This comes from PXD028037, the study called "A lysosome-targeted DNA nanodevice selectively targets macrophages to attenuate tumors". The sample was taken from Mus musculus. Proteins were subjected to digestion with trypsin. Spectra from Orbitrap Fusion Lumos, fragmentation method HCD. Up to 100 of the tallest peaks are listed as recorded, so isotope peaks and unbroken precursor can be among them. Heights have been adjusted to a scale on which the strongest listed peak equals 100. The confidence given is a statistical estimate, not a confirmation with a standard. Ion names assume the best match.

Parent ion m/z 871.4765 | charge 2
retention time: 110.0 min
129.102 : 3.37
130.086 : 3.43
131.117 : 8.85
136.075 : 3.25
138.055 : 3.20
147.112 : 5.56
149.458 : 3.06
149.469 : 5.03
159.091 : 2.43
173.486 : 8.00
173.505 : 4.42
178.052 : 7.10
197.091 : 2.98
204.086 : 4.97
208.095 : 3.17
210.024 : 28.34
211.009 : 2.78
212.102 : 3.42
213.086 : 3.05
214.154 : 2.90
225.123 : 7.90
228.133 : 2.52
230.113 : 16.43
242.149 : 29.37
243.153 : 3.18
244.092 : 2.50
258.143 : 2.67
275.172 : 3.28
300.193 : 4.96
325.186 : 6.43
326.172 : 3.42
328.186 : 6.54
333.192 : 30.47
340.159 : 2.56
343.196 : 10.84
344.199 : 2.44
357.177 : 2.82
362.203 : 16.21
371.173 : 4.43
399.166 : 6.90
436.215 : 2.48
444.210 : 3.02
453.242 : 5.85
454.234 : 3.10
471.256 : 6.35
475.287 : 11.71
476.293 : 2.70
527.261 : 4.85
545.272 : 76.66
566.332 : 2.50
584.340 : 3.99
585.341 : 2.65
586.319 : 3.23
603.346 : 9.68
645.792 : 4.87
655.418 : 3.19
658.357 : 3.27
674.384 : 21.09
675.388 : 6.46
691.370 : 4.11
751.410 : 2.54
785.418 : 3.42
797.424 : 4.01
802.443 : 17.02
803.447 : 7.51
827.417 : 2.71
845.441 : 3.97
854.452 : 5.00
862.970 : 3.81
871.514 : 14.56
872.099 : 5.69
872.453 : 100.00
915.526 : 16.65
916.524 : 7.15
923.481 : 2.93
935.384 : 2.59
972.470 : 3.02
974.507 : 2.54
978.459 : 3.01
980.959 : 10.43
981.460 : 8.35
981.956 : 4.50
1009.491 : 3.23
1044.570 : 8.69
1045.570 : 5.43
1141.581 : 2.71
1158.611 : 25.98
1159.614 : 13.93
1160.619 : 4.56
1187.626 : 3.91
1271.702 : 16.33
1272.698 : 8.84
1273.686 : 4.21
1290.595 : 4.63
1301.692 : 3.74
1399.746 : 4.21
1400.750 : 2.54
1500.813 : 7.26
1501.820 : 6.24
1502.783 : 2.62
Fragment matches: [(147.112, "y(1)"), (275.172, "y(2)"), (362.203, "y(3)"), (475.287, "y(4)"), (603.346, "y(5)"), (674.384, "y(6)"), (802.443, "y(7)"), (915.526, "y(8)"), (1044.570, "y(9)"), (1158.611, "y(10)"), (1271.702, "y(11)"), (1399.746, "y(12)"), (1500.813, "y(13)"), (242.149, "b(2)"), (343.196, "b(3)"), (471.256, "b(4)"), (584.340, "b(5)"), (129.102, "y(1)-18"), (130.086, "y(1)-17"), (258.143, "y(2)-17"), (586.319, "y(5)-17"), (785.418, "y(7)-17"), (1141.581, "y(10)-17"), (691.370, "y(12)-18(2+)"), (225.123, "b(2)-17"), (325.186, "b(3)-18"), (326.172, "b(3)-17"), (453.242, "b(4)-18"), (454.234, "b(4)-17"), (566.332, "b(5)-18"), (923.481, "b(8)-17"), (214.154, "a(2)"), (862.970, "p-17(2+)"), (212.102, "internal QT-18"), (228.133, "internal LN"), (230.113, "internal QT"), (244.092, "internal NE"), (357.177, "internal LNE"), (243.153, "b(2) isotope"), (344.199, "b(3) isotope"), (476.293, "y(4) isotope"), (585.341, "b(5) isotope"), (675.388, "y(6) isotope"), (803.447, "y(7) isotope"), (916.524, "y(8) isotope"), (1045.570, "y(9) isotope"), (1159.614, "y(10) isotope"), (1160.619, "y(10) 2nd isotope"), (1272.698, "y(11) isotope"), (1400.750, "y(12) isotope"), (1501.820, "y(13) isotope")]
Peptide candidates:
- LQTQLNELQAQLSQK 0.99
PTMs: none; Calculated monoisotopic mass: 1740.9370 Da; Precursor error: +0.8 ppm; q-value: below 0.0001; From protein: Nuclear mitotic apparatus protein 1 (Numa1, E9Q7G0); Position in protein: 1571-1585; Species: Mus musculus; Order not shown by the fragments: L1-Q2